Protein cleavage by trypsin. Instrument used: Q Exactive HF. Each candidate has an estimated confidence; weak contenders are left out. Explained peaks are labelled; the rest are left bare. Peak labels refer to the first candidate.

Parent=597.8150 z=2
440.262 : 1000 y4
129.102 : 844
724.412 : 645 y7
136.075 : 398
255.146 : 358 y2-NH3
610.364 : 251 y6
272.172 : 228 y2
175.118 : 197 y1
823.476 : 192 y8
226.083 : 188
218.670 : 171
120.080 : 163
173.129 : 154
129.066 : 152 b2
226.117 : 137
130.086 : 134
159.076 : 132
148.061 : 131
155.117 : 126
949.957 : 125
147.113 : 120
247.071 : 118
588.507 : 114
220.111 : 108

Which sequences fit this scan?
GAENVNGLPAPR
Confidence in the match: 0.99